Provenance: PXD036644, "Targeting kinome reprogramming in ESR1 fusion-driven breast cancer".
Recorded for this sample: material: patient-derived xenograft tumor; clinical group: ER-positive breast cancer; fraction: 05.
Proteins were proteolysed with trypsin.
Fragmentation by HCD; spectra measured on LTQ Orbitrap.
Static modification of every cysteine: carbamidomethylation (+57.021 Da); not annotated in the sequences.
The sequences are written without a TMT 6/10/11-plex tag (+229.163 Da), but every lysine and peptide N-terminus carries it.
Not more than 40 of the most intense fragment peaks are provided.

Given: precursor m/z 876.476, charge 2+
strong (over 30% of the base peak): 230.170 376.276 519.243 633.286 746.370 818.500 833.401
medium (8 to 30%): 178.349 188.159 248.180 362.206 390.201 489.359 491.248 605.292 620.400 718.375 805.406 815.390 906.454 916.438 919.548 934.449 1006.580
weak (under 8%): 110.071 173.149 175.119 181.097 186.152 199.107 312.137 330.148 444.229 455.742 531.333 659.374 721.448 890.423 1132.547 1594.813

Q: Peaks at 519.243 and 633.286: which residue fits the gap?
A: It works out to 114.043, which fits asparagine (N) (residue mass 114.043).

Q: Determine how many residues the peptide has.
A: Peptide length = 11 residues.

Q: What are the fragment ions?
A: 376.276: y1, 489.359: y2, 620.400: y3, 721.448: y4, 818.500: y5, 919.548: y6, 1006.580: y7, 390.201: b1, 519.243: b2, 633.286: b3, 746.370: b4, 833.401: b5, 934.449: b6, 1132.547: b8, 815.390: b5-H2O, 916.438: b6-H2O, 362.206: a1, 491.248: a2, 605.292: a3, 718.375: a4, 805.406: a5, 906.454: a6, 181.097: internal TP-H2O, 199.107: internal TP, 312.137: internal PTM-H2O, 330.148: internal PTM, 230.170: intact tag

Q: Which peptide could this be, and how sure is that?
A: CENLSTPTMLK
Conf.: very high
Close rivals: none in contention

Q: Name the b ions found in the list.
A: b1, b2, b3, b4, b5, b6 and b8.

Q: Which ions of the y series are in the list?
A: y1, y2, y3, y4, y5, y6 and y7.

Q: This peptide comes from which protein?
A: Huntingtin (HTT, P42858, Homo sapiens), residues 1961 to 1971.

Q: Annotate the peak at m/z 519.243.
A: The ion b2 gives the peak at m/z 519.243; it corresponds to the first 2 residues (CE), charge 1+.